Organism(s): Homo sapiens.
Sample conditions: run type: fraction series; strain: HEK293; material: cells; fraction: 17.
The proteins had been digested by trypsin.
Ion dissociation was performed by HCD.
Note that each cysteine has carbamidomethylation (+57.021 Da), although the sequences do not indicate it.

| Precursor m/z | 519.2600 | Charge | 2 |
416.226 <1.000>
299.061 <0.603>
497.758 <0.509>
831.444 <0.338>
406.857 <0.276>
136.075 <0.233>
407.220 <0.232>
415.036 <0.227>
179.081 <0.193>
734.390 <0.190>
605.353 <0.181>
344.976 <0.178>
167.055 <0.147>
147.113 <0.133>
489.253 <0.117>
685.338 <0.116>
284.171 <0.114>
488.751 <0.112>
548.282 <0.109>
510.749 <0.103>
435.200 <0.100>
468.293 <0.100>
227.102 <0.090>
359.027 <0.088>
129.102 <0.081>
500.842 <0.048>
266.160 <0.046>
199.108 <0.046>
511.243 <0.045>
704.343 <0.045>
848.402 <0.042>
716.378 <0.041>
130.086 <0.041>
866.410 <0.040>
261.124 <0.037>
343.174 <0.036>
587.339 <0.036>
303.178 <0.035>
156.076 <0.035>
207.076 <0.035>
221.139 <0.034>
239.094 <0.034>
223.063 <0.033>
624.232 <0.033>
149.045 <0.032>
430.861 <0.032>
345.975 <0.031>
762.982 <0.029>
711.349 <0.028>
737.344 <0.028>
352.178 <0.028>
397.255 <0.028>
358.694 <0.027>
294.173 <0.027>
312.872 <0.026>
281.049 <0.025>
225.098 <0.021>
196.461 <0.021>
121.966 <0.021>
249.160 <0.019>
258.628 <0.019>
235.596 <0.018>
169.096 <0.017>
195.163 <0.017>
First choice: [Carbamyl]-YPEHAIHK
Assignment confidence: confident
Modifications: carbamylation on the N-terminus
Monoisotopic mass: 1036.5090 Da
Mass error: -3.4 ppm
Share of listed intensity explained: 53%
Cleavages seen: 7 of 7
Taxon: Homo sapiens
Neutral mass: 1036.505 Da
Residues whose order the peaks leave open: none
Peak annotations:
147.113 → y1
284.171 → y2
397.255 → y3
468.293 → y4
605.353 → y5
303.178 → y5²⁺
734.390 → y6
831.444 → y7
416.226 → y7²⁺
207.076 → b1
129.102 → y1-H2O
130.086 → y1-NH3
266.160 → y2-H2O
716.378 → y6-H2O
358.694 → y6-H2O²⁺
407.220 → y7-H2O²⁺
179.081 → a1
510.749 → parent-NH3²⁺
199.108 → internal PE-CO
227.102 → internal PE
435.200 → internal PEHA
548.282 → internal PEHAI
685.338 → internal PEHAIH
136.075 → Y immonium